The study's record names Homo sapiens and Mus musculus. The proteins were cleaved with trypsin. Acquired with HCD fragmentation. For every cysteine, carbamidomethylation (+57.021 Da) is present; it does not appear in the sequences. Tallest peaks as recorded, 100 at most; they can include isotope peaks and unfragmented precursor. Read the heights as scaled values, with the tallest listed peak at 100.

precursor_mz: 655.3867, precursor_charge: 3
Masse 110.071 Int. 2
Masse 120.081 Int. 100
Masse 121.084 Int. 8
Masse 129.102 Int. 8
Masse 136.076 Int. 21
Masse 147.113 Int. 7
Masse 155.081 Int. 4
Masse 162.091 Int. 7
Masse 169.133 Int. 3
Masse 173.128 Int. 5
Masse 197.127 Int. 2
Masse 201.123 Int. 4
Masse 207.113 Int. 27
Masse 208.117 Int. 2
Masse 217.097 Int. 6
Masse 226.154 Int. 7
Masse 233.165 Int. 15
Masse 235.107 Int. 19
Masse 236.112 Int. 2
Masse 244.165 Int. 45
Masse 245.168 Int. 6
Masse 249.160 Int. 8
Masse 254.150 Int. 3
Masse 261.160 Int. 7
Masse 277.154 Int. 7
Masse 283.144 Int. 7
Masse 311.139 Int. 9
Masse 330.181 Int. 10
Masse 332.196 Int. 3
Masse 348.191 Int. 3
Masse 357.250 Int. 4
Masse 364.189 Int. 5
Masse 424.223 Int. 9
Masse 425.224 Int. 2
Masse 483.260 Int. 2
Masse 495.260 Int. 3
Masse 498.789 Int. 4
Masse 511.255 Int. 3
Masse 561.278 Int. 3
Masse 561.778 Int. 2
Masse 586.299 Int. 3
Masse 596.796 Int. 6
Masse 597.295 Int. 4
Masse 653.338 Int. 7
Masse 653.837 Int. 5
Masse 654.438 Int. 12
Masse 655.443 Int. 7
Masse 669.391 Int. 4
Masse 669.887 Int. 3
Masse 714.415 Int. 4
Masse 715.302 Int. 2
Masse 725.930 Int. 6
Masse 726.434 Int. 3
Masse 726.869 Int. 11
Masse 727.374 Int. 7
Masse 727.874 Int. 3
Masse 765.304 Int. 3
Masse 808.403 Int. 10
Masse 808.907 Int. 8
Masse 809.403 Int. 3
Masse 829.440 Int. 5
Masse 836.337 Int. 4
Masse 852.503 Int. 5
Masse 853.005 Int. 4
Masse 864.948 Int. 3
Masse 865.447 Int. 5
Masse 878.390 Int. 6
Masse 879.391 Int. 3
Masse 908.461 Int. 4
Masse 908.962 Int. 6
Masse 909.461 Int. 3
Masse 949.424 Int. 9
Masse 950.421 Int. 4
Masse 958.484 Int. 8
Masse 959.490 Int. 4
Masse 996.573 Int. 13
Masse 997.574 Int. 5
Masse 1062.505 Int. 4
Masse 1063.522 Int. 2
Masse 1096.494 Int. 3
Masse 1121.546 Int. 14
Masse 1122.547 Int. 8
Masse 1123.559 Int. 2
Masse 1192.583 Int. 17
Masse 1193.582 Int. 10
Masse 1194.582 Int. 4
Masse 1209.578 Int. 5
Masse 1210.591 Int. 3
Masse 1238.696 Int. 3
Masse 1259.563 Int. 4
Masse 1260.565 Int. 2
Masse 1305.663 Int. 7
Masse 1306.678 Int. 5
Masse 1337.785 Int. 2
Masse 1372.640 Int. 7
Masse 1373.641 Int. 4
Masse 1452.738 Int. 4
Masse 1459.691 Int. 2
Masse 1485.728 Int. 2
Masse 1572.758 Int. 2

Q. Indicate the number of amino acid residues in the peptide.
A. 18 residues.

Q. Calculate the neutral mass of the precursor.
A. 1963.138 Da, calculated as (m/z − 1.00728) × 3.

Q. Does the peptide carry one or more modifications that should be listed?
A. No reportable modification.

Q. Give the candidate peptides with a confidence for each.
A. {"FLGPVIVEIPHFAALRGK": "99%"}

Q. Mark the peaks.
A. 147.113 -> y1, 996.573 -> y9, 498.789 -> y9++, 1238.696 -> y11, 1337.785 -> y12, 669.391 -> y12++, 725.930 -> y13++, 852.503 -> y16++, 261.160 -> b2, 129.102 -> y1-H2O, 233.165 -> a2, 254.150 -> GPV internal, 110.071 -> imm. H, 120.081 -> imm. F, 121.084 -> imm. F M+1, 669.887 -> y12++ M+1, 726.434 -> y13++ M+1, 853.005 -> y16++ M+1, 997.574 -> y9 M+1
Probably mixed in: FSLYFLAYEDKNDIPK/3 at m/z 655.00, with 235.107 -> b2, 244.165 -> y2, 348.191 -> b3, 357.250 -> y3, 511.255 -> b4, 714.415 -> y6, 829.440 -> y7, 958.484 -> y8, 1121.546 -> y9, 1192.583 -> y10, 1305.663 -> y11, 1452.738 -> y12